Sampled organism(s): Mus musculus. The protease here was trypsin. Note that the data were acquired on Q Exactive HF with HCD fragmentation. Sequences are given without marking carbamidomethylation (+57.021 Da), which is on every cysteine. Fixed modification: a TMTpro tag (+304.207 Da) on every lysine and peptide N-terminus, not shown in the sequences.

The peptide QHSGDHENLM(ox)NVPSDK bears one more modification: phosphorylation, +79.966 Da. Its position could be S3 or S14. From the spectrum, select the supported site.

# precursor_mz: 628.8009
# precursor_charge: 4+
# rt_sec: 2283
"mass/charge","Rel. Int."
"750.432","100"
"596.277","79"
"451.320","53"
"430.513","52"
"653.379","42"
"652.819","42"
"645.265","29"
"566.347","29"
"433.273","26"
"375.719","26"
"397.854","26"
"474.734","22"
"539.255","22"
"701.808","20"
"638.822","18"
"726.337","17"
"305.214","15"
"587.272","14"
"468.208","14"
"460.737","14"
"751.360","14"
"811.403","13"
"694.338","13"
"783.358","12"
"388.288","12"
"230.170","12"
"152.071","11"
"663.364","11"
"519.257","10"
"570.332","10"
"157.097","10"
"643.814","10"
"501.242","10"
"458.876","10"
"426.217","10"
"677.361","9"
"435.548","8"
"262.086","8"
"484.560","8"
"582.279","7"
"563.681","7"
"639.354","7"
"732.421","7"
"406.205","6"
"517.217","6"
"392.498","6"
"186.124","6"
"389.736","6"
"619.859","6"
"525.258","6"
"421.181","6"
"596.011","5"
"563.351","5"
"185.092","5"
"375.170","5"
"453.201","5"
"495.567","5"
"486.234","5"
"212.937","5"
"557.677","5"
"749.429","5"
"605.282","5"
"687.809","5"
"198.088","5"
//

It is on S3, making the peptide QHS(ph)GDHENLM(ox)NVPSDK. The signal assigned to b8³⁺ at 430.513, y3 at 653.379 and y4 at 750.432 is compatible with S3 and not with S14.

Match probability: 0.99
Ions assigned: internal PS-CO at 157.097; internal PS at 185.092; internal M(ox)N at 262.086; cleaved tag at 305.214; internal NLM(ox) at 375.170; y4²⁺ at 375.719; b7³⁺ at 392.498; b5-H3PO4²⁺ at 406.205; b8³⁺ at 430.513; b1 at 433.273; y1 at 451.320; b9³⁺ at 468.208; b6-H3PO4²⁺ at 474.734; b10³⁺ at 517.217; b7-H3PO4²⁺ at 539.255; y2 at 566.347; b2 at 570.332; b8-H3PO4²⁺ at 596.277; b3-H3PO4 at 639.354; b8²⁺ at 645.265; b9-H3PO4²⁺ at 652.819; y3 at 653.379; b9²⁺ at 701.808; b10-H3PO4²⁺ at 726.337; y4-H2O at 732.421; y4 at 750.432; b11-H3PO4²⁺ at 783.358; b5-H3PO4 at 811.403